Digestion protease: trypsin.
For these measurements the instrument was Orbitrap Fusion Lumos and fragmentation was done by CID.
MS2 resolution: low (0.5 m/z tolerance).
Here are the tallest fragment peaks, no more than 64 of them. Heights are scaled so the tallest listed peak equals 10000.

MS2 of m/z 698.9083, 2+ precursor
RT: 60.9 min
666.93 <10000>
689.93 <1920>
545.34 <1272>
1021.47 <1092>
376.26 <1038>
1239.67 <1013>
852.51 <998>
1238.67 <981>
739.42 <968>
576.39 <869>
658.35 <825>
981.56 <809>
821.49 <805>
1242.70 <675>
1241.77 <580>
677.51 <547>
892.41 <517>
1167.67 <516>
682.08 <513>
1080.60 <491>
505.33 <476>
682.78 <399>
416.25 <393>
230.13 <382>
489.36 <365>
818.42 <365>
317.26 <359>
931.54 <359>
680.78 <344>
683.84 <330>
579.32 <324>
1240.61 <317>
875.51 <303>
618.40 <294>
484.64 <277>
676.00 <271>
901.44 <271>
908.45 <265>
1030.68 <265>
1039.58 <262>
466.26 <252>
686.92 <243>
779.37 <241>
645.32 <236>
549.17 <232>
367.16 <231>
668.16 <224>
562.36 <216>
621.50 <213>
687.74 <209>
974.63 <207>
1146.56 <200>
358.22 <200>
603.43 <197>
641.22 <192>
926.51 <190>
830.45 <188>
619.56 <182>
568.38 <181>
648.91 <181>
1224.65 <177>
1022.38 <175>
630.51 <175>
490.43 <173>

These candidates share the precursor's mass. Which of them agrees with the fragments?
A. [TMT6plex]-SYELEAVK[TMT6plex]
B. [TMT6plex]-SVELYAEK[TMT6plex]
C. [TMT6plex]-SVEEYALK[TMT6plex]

B, peptide [TMT6plex]-SVELYAEK[TMT6plex]. How many b and y ions does each candidate match? 4 for A, 14 for B and 10 for C.

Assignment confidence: 99%
Ion assignments: b1 at 317.26, y1-H2O at 358.22, y1 at 376.26, b2 at 416.25, y2 at 505.33, b3 at 545.34, y3 at 576.39, b4 at 658.35, precursor-H2O^2+ at 689.93, y4 at 739.42, b5 at 821.49, y5 at 852.51, b6 at 892.41, y6 at 981.56, b7 at 1021.47, b7 isotope at 1022.38, y7 at 1080.60